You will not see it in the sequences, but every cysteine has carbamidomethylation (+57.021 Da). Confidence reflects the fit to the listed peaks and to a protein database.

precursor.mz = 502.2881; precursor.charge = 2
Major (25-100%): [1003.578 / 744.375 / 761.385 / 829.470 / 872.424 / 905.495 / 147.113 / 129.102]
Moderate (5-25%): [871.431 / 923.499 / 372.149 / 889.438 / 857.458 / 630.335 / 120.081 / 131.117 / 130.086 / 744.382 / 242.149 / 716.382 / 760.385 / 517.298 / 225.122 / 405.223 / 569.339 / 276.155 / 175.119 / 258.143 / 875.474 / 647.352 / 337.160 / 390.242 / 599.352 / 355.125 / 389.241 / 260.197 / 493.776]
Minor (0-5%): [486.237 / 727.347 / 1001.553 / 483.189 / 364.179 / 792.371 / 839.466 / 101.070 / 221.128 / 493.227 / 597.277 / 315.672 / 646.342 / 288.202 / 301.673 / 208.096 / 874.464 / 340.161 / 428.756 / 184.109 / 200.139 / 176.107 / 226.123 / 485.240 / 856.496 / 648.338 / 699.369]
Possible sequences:
#1 FTRPQNLK [99%]
Modifications: none
Monoisotopic mass: 1002.5611 Da
Explained intensity: 30%
Cleavages seen: 5 of 7
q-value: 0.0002
Annotated peaks:
147.113  y1
260.197  y2
599.352  y5
856.496  y7
428.756  y7 2+
405.223  b3
630.335  b5
315.672  b5 2+
744.382  b6
857.458  b7
129.102  y1-H2O
130.086  y1-NH3
727.347  b6-NH3
364.179  b6-NH3 2+
221.128  a2
716.382  a6
829.470  a7
493.776  precursor-NH3 2+
340.161  int PQN
101.070  immonium Q
120.081  immonium F
Looks chimeric with: IQNEQLEK/2 at m/z 501.27, with b2 242.149, y2 276.155, y3 389.241, y4 517.298, y5 646.342, y6 760.385

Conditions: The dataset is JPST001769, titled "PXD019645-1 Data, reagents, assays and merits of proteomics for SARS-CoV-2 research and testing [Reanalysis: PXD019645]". Enzyme: trypsin. Tandem mass spectra were obtained on Orbitrap Fusion Lumos.